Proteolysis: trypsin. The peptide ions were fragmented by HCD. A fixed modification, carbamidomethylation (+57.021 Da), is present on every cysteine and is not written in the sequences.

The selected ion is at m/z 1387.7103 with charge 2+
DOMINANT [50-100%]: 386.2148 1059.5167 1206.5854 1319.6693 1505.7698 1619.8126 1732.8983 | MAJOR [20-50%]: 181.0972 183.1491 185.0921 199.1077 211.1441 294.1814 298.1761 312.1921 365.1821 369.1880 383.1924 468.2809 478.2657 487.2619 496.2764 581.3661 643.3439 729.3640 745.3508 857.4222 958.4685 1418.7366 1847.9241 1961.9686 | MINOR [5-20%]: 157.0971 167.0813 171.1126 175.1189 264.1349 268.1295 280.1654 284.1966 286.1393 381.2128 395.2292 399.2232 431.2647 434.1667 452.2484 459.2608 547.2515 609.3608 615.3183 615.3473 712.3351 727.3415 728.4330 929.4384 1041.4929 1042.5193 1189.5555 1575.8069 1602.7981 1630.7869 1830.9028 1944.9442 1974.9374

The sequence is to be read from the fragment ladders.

The precursor ion at m/z 1387.7103 carries charge 2+, so its neutral mass is 2773.406 Da.

Series: y; read from: C-terminus; start: water plus a proton (19.018):
y1 175.1189: +156.1011 = R
y3 386.2148: +211.0959 = a gap that could be N + P
y4 487.2619: +101.0471 = T
y5 615.3183: +128.0564 = Q
y6 729.3640: +114.0457 = N
y7 857.4222: +128.0582 = Q
y8 958.4685: +101.0463 = T
y9 1059.5167: +101.0482 = T
y10 1206.5854: +147.0687 = F
y11 1319.6693: +113.0839 = L/I
y12 1418.7366: +99.0673 = V
y13 1505.7698: +87.0332 = S
y14 1619.8126: +114.0428 = N
y15 1732.8983: +113.0857 = L/I
y16 1847.9241: +115.0258 = D
y17 1961.9686: +114.0445 = N
Last y ion to MH+: 812.44 = a gap, left open

Starting from a proton (1.007), the b series reads from the N-terminus:
b2 211.1441: +210.1368 = a gap that could be L/I + P
b3 298.1761: +87.0320 = S
b4 395.2292: +97.0531 = P
b5 496.2764: +101.0472 = T
b6 609.3608: +113.0844 = L/I
b 1042.5193: +433.1585 = a gap, left open

Joining the ladders at b 609.3608 and y 1961.9686: 204.09 = a gap that could be F + G

Partial sequence: {210.1368}SPTL{204.09}NDLNSVLFTTQNQT{211.0959}R. Read L as L or I.

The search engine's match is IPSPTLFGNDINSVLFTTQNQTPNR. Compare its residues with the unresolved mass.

210.1368 Da is IP, whose residues add up to 210.137.
204.09 Da is FG, whose residues add up to 204.090.
211.0959 Da is PN, whose residues add up to 211.096.
The whole peptide comes to 2773.404 Da, against 2773.406 measured.

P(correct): 0.99
Labelled peaks: 1319.6693 [y_11], 1619.8126 [y_14], 1206.5854 [y_10], 1059.5167 [y_9], 1732.8983 [y_15], 386.2148 [y_3], 1505.7698 [y_13], 383.1924 [int. PSPT], 496.2764 [b_5], 478.2657 [b_5-H2O], 185.0921 [int. PS], 199.1077 [int. PT], 294.1814 [int. PTL-H2O], 1847.9241 [y_16], 958.4685 [y_8], 312.1921 [int. PTL], 1418.7366 [y_12], 1961.9686 [y_17], 183.1491 [a_2], 211.1441 [b_2], 181.0972 [int. PT-H2O], 487.2619 [y_4], 581.3661 [a_6], 369.1880 [y_3-NH3], 729.3640 [y_6], 298.1761 [b_3], 643.3439 [int. PSPTLF], 857.4222 [y_7], 468.2809 [a_5], 286.1393 [int. SPT], 171.1126 [int. PT-CO], 157.0971 [int. PS-CO], 434.1667 [int. FGND], 175.1189 [y_1], 615.3183 [y_5], 268.1295 [int. SPT-H2O], 459.2608 [int. PTLF], 609.3608 [b_6], 1042.5193 [b_10], 1602.7981 [y_14-NH3], 1830.9028 [y_16-NH3], 167.0813 [int. PS-H2O], 1189.5555 [y_10-NH3], 395.2292 [b_4], 399.2232 [int. SPTL], 712.3351 [y_6-NH3], 280.1654 [b_3-H2O], 1944.9442 [y_17-NH3]